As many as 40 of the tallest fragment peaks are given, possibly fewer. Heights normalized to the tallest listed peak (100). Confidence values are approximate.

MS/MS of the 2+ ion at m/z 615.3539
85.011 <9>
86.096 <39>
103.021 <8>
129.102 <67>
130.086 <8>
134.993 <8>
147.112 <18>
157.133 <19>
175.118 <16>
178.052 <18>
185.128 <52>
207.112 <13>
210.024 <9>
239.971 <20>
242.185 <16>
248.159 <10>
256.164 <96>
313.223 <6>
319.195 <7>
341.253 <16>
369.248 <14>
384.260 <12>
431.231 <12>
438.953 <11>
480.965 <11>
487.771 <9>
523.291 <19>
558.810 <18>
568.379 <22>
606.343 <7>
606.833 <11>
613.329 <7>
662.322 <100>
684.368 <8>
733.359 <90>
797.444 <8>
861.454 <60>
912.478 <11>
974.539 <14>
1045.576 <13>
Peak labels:
y1 +R: 175.118
y6: 662.322
y7 +A: 733.359
y8 +K: 861.454
y8^2: 431.231
y9 +L: 974.539
y9^2: 487.771
y10 +A: 1045.576
y10^2: 523.291
y11^2 +A: 558.810
b2 +IA: 185.128
b3 +A: 256.164
b4 +L: 369.248
b6 +KA: 568.379
a2: 157.133
a4: 341.253
precursor-H2O^2: 606.343
precursor-NH3^2: 606.833
LK internal: 242.185
ALK internal: 313.223
AALK internal: 384.260
Imm-L/I: 86.096
Potential peptides:
1) IAALKAPGFGER: 99%
Molecular formula: C56H92N16O15 | Monoisotopic mass: 1228.6928 Da | Precursor error: +0.4 ppm | Backbone bonds with an ion: 7 of 11 | Neutral mass: 1228.693 Da | Stretches of unproven order: P7-E11

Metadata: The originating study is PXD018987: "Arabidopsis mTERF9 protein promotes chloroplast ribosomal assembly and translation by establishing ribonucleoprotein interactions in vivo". Species sampled: Arabidopsis thaliana. Proteins were cut into peptides with trypsin. Note that the instrument was Q Exactive.